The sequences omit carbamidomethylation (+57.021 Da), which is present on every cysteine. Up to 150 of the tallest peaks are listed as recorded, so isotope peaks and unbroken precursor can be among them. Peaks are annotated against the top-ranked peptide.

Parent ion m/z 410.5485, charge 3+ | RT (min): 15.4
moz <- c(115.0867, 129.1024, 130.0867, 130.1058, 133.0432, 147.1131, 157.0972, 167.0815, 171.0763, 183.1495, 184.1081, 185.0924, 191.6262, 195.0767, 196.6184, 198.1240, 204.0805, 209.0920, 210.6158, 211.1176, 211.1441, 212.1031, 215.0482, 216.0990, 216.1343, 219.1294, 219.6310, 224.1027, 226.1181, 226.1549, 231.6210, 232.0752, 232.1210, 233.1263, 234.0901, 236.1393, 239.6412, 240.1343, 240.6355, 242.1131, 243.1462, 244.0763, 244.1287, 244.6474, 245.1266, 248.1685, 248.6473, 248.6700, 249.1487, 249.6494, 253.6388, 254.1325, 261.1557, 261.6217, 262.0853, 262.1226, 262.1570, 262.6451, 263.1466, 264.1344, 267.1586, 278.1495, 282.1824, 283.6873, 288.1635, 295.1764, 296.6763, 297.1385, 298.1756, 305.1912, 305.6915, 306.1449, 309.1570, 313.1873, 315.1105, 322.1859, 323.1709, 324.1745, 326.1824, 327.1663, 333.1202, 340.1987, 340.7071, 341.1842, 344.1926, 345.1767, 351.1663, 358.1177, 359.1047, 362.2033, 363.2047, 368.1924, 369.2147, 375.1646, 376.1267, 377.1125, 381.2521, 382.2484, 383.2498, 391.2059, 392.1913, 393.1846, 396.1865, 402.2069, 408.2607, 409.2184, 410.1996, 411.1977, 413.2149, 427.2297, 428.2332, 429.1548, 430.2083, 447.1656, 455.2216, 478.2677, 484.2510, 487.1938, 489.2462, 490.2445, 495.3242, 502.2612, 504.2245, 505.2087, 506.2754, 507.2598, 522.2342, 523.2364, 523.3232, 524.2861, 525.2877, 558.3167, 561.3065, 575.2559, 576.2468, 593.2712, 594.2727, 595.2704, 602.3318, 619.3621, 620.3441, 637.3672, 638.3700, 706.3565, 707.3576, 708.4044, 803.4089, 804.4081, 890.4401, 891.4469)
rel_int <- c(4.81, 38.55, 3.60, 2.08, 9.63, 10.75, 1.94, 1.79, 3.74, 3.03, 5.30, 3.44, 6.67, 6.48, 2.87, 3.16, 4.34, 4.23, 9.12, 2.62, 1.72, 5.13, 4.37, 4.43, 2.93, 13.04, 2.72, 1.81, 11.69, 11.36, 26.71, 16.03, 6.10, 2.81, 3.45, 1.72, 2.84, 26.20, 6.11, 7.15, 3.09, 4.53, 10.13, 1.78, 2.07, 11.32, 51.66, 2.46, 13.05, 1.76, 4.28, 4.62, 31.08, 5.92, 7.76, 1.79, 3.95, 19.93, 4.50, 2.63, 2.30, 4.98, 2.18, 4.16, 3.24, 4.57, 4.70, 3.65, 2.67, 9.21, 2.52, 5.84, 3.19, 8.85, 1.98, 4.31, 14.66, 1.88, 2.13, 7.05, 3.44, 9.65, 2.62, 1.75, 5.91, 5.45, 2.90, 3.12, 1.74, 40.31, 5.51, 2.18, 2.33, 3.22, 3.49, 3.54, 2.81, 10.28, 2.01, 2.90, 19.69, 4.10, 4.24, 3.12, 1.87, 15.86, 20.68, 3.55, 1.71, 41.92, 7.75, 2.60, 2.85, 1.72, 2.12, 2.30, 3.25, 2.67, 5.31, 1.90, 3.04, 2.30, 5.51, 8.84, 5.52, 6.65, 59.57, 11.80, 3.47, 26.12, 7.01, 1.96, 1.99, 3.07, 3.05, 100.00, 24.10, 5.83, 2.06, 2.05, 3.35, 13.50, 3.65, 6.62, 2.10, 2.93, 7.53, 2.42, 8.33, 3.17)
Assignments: y5 593.2712; y4 522.2342; b4 427.2297; y3 362.2033; y1-H2O 129.1024; y2 261.1557; b5 524.2861; y5 13C 594.2727; b5++ 262.6451; internal-AC 232.0752; b3-NH3 323.1709; b6 637.3672; y4 13C 523.2364; internal-PK 226.1549; y1 147.1131; y2-NH3 244.1287; b3 340.1987; Imm-C(cam) 133.0432; internal-PKS 313.1873; y4-NH3 505.2087; y8 890.4401; internal-CT 262.0853; b4 13C 428.2332; y7 803.4089; b5 13C 525.2877; b5-NH3 507.2598; y6 706.3565; b2-NH3 195.0767; y4++ 261.6217; y3-H2O 344.1926; y5 13C2 595.2704; b5-H2O 506.2754; y3 13C 363.2047; y4-H2O 504.2245; y3-NH3 345.1767; a2 184.1081; b2 212.1031; b5-NH3++ 254.1325; internal-PKS-H2O 295.1764; internal-CT-H2O 244.0763; b5++ 13C 263.1466; internal-TN 216.0990; internal-AC-CO 204.0805; b3-H2O 322.1859; b5-H2O++ 253.6388; y5++ 297.1385; b6 13C 638.3700; y1-NH3 130.0867; internal-CTN 376.1267; internal-PKSPL 523.3232; internal-CT-CO 234.0901; internal-ACT 333.1202; internal-SP 185.0924; b6-NH3 620.3441; y8 13C 891.4469; internal-KS-H2O 198.1240; internal-CTN-H2O 358.1177; y7++ 402.2069; y2-H2O 243.1462; y5-H2O 575.2559; y5-NH3 576.2468; internal-PL-CO 183.1495; internal-KS 216.1343; b7 708.4044; internal-SPL 298.1756; y7 13C 804.4081; internal-SPLA 369.2147; internal-PLA 282.1824; y6 13C 707.3576; y1-H2O 13C 130.1058; b6-H2O 619.3621; internal-ACT-H2O 315.1105; internal-SP-CO 157.0972; b3-NH3 13C 324.1745; internal-SP-H2O 167.0815; y4++ 13C 262.1226; internal-PL 211.1441; internal-ACTN 447.1656
Assignment: NPKSPLACTNK
ID confidence: very high
Calculated monoisotopic mass: 1228.6234 Da | Mass error: +0.2 ppm | Matched intensity: 63% | Residues the ladder does not order: N1-P2

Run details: The sample: run type: standard. Acquired with HCD fragmentation. These are synthetic peptides, not a digest.